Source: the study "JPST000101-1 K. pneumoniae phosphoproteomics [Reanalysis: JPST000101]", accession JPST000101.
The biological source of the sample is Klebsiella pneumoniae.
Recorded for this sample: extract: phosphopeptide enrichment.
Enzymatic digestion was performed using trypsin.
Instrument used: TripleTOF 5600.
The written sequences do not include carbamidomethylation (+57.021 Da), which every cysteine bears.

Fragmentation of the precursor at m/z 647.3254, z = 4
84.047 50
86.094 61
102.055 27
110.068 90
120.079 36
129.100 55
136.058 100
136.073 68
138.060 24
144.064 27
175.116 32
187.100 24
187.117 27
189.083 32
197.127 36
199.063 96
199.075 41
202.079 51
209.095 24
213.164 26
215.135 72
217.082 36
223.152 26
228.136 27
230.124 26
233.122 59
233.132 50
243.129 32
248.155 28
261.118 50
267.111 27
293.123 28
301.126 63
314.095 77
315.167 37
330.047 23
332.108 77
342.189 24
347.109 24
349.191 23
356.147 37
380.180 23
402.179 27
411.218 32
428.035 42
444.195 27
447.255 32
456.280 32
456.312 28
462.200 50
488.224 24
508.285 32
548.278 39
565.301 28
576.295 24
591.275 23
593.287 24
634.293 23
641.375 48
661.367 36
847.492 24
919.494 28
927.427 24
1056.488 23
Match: DTDVPYSNIVALNEHASVLHYTK (confidence 60%)
Annotation: 86.094: L/I immonium, 102.055: E immonium, 136.073: Y immonium, 199.075: b2-H2O+, 217.082: b2+, 314.095: b3-H2O+, 332.108: b3+, 411.218: y3+, 548.278: y4+, 661.367: y5+